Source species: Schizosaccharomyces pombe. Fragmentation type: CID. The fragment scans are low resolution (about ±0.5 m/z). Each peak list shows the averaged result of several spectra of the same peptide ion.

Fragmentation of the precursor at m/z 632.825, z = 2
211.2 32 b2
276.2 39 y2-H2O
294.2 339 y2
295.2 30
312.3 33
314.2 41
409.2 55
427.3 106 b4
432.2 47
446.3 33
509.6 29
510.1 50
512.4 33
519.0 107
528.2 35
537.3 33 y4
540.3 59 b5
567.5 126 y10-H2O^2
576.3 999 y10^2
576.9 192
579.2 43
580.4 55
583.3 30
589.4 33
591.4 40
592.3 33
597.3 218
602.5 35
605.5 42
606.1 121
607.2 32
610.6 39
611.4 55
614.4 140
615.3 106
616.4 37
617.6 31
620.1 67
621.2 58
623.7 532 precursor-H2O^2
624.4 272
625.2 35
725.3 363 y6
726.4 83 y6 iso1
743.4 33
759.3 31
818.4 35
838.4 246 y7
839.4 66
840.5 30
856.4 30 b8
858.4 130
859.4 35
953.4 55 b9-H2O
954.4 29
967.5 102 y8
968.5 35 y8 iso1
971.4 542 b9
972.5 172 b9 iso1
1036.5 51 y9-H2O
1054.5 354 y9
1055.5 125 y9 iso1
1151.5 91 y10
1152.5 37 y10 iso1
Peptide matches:
1. IPSELTSQDFK: 99%
PTMs: none
Calculated mass: 1263.6347 Da
Protein match: Suppressor protein of bem1/bed5 double mutants (vps4, Q09803)
Taxon: Schizosaccharomyces pombe
Order not fixed by the main ion series: T6-S7, F10-K11